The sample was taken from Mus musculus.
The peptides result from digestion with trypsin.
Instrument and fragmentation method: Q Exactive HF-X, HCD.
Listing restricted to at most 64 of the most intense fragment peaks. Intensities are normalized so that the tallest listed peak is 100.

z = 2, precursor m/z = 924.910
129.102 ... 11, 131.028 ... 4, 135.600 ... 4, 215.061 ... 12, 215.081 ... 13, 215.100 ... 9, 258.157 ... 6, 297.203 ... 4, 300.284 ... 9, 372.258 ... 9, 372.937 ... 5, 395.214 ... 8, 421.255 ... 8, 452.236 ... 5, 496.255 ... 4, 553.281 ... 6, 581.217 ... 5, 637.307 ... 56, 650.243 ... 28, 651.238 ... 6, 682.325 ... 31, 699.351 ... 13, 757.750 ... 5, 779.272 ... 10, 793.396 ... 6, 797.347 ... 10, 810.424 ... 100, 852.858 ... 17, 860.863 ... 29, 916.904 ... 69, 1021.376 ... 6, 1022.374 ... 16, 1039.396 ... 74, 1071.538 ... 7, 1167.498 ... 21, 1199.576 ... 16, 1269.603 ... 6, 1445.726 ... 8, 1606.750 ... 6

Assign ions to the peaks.
- 650.243: y6
- 779.272: y7
- 1039.396: y9
- 1167.498: y10
- 258.157: b2
- 395.214: b3
- 496.255: b4
- 553.281: b5
- 682.325: b6
- 810.424: b7
- 1199.576: b10
- 1021.376: y9-H2O
- 1022.374: y9-NH3
- 793.396: b7-NH3

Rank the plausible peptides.
* RTHTGEKPYECPDCGR - almost certain, 99%

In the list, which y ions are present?
y6, y7, y9 and y10.